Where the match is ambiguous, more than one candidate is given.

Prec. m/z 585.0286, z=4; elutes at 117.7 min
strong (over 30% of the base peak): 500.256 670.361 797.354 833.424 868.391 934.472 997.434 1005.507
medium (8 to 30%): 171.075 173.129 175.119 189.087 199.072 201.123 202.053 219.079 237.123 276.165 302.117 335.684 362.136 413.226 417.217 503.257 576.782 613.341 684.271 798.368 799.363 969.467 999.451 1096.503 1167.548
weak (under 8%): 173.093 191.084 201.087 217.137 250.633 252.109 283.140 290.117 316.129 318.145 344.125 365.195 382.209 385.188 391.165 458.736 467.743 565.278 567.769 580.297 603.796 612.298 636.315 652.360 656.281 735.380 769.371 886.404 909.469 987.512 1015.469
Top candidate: ESYANHLAEVAM[+15.9949]ATYGLSHTR
Confidence in the match: highly likely, 90%
Mods: oxidation on M12; Theoretical neutral mass: 2336.0855 Da; Intensity explained: 81%; Neutral mass: 2336.085 Da
Assignments: y1 +R at 175.119, y2 +T at 276.165, y3 +H at 413.226, y4 +S at 500.256, y4²⁺ at 250.633, y5 +L at 613.341, y6 +G at 670.361, y6²⁺ at 335.684, y7 +Y at 833.424, y7²⁺ at 417.217, y8 +T at 934.472, y8²⁺ at 467.743, y9 +A at 1005.507, y9²⁺ at 503.257, y10²⁺ +M[+15.9949] at 576.782, y11²⁺ +A at 612.298, b8 at 886.404, y6-H2O at 652.360, y8-H2O²⁺ at 458.736, y9-H2O at 987.512, y10-H2O²⁺ at 567.769, y11-CH4SO²⁺ at 580.297, b2-H2O at 199.072, b3-H2O at 362.136, b6-H2O at 684.271, b7-H2O at 797.354, b8-H2O at 868.391, b9-H2O at 997.434, b10-H2O at 1096.503, b11-H2O at 1167.548, a2 at 189.087, int(AT) at 173.093, int(LS-CO) at 173.129, int(AM[+15.9949]-CO) at 191.084, int(AE) at 201.087, int(LS) at 201.123, int(AM[+15.9949]) at 219.079, int(NH) at 252.109, int(AM[+15.9949]A) at 290.117, int(VAM[+15.9949]) at 318.145, int(NHL) at 365.195, int(AM[+15.9949]AT) at 391.165

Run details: In terms of species, the sample is from Saccharomyces cerevisiae. Protein digestion was performed with trypsin. Instrument = Q Exactive.